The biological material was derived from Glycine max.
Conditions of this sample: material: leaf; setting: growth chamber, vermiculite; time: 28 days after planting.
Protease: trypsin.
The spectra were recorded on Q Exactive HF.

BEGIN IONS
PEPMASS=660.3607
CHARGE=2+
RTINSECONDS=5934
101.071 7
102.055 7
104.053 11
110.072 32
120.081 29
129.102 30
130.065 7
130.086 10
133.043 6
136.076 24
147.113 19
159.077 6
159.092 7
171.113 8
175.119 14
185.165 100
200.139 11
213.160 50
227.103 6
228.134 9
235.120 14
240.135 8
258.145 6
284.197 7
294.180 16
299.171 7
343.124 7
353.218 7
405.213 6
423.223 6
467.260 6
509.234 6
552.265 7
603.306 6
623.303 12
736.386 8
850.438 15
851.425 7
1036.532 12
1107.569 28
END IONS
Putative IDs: {"IVASVNLAEEFK": "confident"}
Modifications: none | Formula: C60H98N14O19 | Precursor error: -4.9 ppm | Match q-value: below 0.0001 | Observed mass: 1318.707 Da
Assigned peaks:
immonium E	102.055
immonium F	120.081
y1-H2O	129.102
y1-NH3	130.086
y1	147.113
internal AS	159.077
internal VA	171.113
a2	185.165
internal NL-CO	200.139
b2	213.160
internal NL	228.134
internal VAS-H2O	240.135
internal VAS	258.145
b3	284.197
y2	294.180
internal NLA	299.171
b4-H2O	353.218
y3-H2O	405.213
y3	423.223
y4	552.265
y5	623.303
y6	736.386
y7	850.438
y9	1036.532
y10	1107.569